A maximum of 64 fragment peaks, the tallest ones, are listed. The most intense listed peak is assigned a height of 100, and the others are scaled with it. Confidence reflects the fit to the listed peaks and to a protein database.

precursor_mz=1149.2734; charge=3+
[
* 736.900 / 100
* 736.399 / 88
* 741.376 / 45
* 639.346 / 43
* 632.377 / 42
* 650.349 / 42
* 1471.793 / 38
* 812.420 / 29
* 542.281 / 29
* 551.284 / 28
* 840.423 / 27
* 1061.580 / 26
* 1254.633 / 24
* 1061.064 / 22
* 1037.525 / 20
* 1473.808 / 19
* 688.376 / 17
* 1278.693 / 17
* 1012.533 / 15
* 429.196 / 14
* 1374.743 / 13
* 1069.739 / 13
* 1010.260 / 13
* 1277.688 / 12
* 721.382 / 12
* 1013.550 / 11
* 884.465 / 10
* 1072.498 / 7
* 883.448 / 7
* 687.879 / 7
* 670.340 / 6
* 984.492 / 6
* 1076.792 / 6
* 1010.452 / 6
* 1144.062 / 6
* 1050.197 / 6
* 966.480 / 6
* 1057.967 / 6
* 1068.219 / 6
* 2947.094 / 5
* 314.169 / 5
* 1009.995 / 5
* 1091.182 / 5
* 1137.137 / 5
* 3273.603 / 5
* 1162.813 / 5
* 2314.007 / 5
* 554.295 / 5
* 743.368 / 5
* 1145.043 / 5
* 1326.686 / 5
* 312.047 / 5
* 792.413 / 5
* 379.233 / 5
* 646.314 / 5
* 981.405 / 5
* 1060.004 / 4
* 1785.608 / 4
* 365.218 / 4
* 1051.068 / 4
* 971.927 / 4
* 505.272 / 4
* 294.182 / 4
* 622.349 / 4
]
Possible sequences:
1) (+27.99)-TLADLQAAATAQAAPPLAGDVPPPPAPPADPAVAFK [40%]
Peak identities:
y2 294.182
b3 314.169
y3 365.218
APPL internal 379.233
b4 429.196
b5 542.281
PPLAGD internal 551.284
y6 632.377
y13++ 639.346
b6 670.340
y14++ 687.879
y15++ 736.399
y15++ isotope 736.900
b7 741.376
b8 812.420
b9 883.448
b10-H2O 966.480
b10 984.492
y10 1012.533
b11-H2O 1037.525
y22++ 1061.064
b13 1254.633
y13 1277.688
y13 isotope 1278.693
y14 1374.743
y15 1471.793

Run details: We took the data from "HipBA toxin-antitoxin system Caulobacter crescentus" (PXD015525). Species sampled: Caulobacter vibrioides NA1000. Digestion was done with trypsin. Instrument = Q Exactive; fragmentation = HCD.